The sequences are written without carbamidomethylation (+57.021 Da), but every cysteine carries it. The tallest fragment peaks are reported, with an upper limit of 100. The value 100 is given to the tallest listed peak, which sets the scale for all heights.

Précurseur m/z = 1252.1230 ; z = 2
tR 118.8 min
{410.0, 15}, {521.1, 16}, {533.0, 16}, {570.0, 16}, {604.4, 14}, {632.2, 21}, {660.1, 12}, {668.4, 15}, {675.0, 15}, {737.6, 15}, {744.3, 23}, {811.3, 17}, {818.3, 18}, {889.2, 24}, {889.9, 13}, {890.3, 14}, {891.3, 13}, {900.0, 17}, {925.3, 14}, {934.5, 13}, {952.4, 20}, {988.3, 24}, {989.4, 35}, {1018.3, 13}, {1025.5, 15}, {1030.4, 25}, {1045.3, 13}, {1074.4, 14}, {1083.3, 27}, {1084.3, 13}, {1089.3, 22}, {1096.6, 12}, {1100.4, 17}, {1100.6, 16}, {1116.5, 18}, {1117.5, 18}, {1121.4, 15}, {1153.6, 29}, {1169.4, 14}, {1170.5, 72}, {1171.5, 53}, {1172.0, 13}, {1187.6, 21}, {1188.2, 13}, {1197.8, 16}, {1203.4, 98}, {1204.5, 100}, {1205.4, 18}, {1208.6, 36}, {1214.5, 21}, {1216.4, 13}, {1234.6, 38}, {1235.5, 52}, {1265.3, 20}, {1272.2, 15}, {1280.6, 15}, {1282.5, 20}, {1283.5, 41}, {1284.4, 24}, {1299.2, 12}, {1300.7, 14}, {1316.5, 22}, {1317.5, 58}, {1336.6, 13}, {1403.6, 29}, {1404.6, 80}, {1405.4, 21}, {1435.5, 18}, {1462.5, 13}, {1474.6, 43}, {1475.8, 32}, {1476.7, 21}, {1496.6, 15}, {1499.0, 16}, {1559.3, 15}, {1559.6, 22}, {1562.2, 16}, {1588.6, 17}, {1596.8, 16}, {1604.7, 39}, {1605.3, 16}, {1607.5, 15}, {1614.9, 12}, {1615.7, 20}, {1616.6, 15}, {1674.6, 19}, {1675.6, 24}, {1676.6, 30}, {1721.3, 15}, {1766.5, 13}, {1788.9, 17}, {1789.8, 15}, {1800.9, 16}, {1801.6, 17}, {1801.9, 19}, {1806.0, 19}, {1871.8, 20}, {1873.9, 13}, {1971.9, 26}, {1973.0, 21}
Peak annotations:
- 533.0: y5
- 632.2: y6 +V
- 889.2: y9 +DAA
- 988.3: y10 +V
- 1116.5: y11 +Q
- 1203.4: y12 +S
- 1316.5: y13 +L
- 1403.6: y14 +S
- 1474.6: y15 +A
- 1674.6: y17 +AE
- 1100.4: b11
- 1187.6: b12 +S
- 1800.9: b18
- 1871.8: b19 +A
- 811.3: b8-18
- 1169.4: b12-18
- 1282.5: b13-18
- 1475.8: y15 13C
Hits: {"TGETVLDLAEASLSQVDAAVDAAEK": 0.50, "TGETVIDLAEASLSQVDAAVDAAEK": 0.50}
Leucine and isoleucine cannot be told apart here.
Neutral mass: 2502.231 Da

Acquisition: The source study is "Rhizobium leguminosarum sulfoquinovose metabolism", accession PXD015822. Origin (species): Rhizobium cf. leguminosarum. Experimental condition: material: whole cell lysate; treatment: sulfoquinovose. The digest was prepared with trypsin. These are CID spectra acquired on LTQ Orbitrap Elite. Fragments were measured at unit resolution, so match them within 0.5 m/z.